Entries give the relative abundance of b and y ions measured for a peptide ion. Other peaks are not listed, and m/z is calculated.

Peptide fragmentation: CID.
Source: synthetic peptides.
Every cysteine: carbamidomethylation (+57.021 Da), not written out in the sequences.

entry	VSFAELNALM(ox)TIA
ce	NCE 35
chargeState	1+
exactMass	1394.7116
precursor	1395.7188
Ion m/z	abundance	ion
1306.671	999	b12
1193.587	243	b11
1092.539	214	b10
945.504	143	b9
832.420	57	b8
761.383	29	b7
1209.618	29	y11
647.340	14	b6
749.386	14	y7
991.513	14	y9

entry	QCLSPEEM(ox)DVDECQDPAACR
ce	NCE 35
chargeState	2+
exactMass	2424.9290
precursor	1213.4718
Ion m/z	abundance	ion
574.277	999	y5
969.369	849	y16 2+
1106.435	430	y9
977.393	350	y8
1012.885	260	y17 2+
1221.462	240	y10
1320.531	230	y11
1852.667	200	b15
1937.731	190	y16
689.304	150	y6
817.362	140	y7
1582.593	130	y13
1149.443	120	y19 2+
1435.558	110	y12
1711.636	100	y14
1069.427	70	y18 2+
406.187	60	y3
489.213	40	b4
1449.551	40	b12
1737.640	40	b14
991.386	30	b8
402.181	20	b3
715.308	20	b6
718.282	20	y12 2+
1609.582	10	b13
1840.678	10	y15

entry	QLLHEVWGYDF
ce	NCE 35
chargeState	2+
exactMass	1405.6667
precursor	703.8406
Ion m/z	abundance	ion
621.336	999	b5
687.277	589	y5
906.483	549	b7
1126.568	490	b9
720.404	460	b6
281.113	330	y2
563.788	230	b9 2+
963.505	190	b8
501.198	180	y4
639.811	140	y10 2+
583.269	100	y9 2+
444.177	60	y3
492.293	60	b4
453.745	50	b7 2+
526.727	50	y8 2+
915.388	50	y7
1165.531	50	y9
1241.595	50	b10
786.346	30	y6
1052.447	30	y8
355.234	20	b3
482.256	20	b8 2+
1278.615	20	y10
242.150	10	b2

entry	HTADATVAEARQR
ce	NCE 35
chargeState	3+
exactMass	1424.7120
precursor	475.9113
Ion m/z	abundance	ion
644.834	999	y12 2+
594.310	562	y11 2+
265.662	219	y4 2+
501.278	187	y9 2+
558.791	125	y10 2+
239.114	94	b2

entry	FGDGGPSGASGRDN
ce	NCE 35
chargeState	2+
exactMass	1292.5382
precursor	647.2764
Ion m/z	abundance	ion
545.231	999	y12 2+
548.242	779	y5
917.407	689	y10
581.250	559	b13 2+
860.386	559	y9
676.301	480	y7
619.279	470	y6
461.210	270	y4
459.207	250	y10 2+
377.146	210	b4
746.310	180	b9
1089.456	160	y12
618.252	130	b7
430.696	120	y9 2+
531.220	100	b6
434.167	90	b5
763.333	90	y8
573.742	80	y13 2+
833.342	80	b10
1046.465	80	b12
205.097	70	b2
404.189	60	y3
675.273	60	b8
523.736	40	b12 2+
248.088	20	y2
320.124	20	b3
382.170	20	y8 2+
487.718	20	y11 2+
890.364	20	b11
1161.492	20	b13
974.429	10	y11

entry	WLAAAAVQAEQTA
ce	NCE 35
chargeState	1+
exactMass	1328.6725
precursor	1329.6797
Ion m/z	abundance	ion
1240.632	999	b12
1011.526	420	b10
1139.584	340	b11
882.483	240	b9
683.388	200	b7
811.446	170	b8
584.319	60	b6
647.299	50	y6
746.368	30	y7
513.282	20	b5
817.405	20	y8
888.442	20	y9
959.479	20	y10

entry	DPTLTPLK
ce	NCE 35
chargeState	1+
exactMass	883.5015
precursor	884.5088
Ion m/z	abundance	ion
769.482	999	y7
357.250	110	y3
528.266	50	b5
458.297	40	y4
672.429	40	y6
571.381	20	y5
738.403	20	b7

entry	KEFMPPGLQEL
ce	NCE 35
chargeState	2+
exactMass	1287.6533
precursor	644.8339
Ion m/z	abundance	ion
753.414	999	y7
536.254	939	b4
579.287	509	b10 2+
1028.523	100	b9
900.465	90	b8
258.145	60	b2
389.203	60	y3
656.361	60	y6
405.213	50	b3
633.307	50	b5
884.455	50	y8
514.765	40	b9 2+
261.145	20	y2

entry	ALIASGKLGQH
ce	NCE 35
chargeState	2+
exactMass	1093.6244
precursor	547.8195
Ion m/z	abundance	ion
456.282	999	b5
797.426	739	y8
726.389	659	y7
639.357	370	y6
399.217	290	y8 2+
939.562	290	b10
298.213	200	b3
910.510	170	y9
512.301	130	y10 2+
185.128	120	b2
454.241	120	y4
641.398	120	b7
341.157	110	y3
369.250	100	b4
754.482	100	b8
363.698	90	y7 2+
470.285	60	b10 2+
582.336	60	y5
513.303	50	b6
156.077	40	y1
811.504	30	b9
284.135	20	y2
320.182	10	y6 2+
377.745	10	b8 2+
406.255	10	b9 2+

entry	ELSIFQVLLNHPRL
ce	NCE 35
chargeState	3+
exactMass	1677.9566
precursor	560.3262
Ion m/z	abundance	ion
618.864	999	y10 2+
481.301	80	y8 2+
545.330	80	y9 2+
718.922	80	y12 2+
375.224	50	y6 2+
431.767	30	y7 2+
675.406	30	y11 2+

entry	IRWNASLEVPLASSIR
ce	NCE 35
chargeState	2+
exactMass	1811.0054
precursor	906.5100
Ion m/z	abundance	ion
842.509	999	y8
970.510	887	b8
743.441	754	y7
1069.579	693	b9
971.552	560	y9
1542.828	459	y14
1171.668	408	y11
841.468	326	b7
1084.636	275	y10
1242.705	224	y12
1637.901	194	b15
1350.753	163	b12
1356.748	163	y13
1279.716	133	b11
1524.817	112	b14
771.917	102	y14 2+
728.384	82	b6
849.968	82	y15 2+
533.304	71	y5
1437.785	71	b13
570.315	61	b4
270.192	51	b2
462.267	51	y4
641.352	51	b5
288.203	31	y2
375.235	31	y3
456.272	31	b3
583.819	31	b10 2+
640.362	31	b11 2+
646.388	31	y6
678.878	31	y13 2+
762.912	31	b14 2+
819.454	31	b15 2+
535.293	20	b9 2+
542.822	20	y10 2+
621.856	20	y12 2+
675.880	20	b12 2+
1166.632	20	b10
421.758	10	y8 2+
485.759	10	b8 2+
586.338	10	y11 2+
719.396	10	b13 2+